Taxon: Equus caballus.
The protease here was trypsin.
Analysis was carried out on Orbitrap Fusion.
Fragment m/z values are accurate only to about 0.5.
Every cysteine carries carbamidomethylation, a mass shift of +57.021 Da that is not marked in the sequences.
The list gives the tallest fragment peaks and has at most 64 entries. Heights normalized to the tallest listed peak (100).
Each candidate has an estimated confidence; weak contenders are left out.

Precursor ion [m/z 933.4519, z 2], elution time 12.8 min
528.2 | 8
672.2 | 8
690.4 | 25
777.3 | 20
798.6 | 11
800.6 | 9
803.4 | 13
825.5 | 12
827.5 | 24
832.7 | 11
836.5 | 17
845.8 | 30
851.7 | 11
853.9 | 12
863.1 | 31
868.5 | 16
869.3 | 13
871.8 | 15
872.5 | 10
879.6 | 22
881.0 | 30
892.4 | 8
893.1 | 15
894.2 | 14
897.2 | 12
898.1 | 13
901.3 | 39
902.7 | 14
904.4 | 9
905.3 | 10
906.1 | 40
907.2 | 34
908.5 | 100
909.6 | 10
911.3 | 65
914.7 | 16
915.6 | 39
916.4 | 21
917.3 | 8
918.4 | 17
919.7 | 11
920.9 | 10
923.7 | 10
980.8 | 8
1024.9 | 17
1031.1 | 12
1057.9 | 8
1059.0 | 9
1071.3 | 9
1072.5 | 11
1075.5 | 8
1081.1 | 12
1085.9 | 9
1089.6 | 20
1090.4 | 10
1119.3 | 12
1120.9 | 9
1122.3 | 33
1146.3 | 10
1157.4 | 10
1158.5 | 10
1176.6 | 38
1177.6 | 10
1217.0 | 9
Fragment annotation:
690.4	y7
777.3	y8 +S
800.6	b8
1089.6	b11 +TST
1176.6	b12 +S
1158.5	b12-H2O
1090.4	b11 M+1
1177.6	b12 M+1
Assignment: KPVTVSSTTSTSPTEGEAS (confidence 90%)
Modifications: none | Elemental formula: C76H128N20O34 | Monoisotopic mass: 1864.8902 Da | Precursor error: -0.5 ppm | Cleavages seen: 3 of 18 | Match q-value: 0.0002 | Stretches of unproven order: K1-T8, T9-T11, P13-S19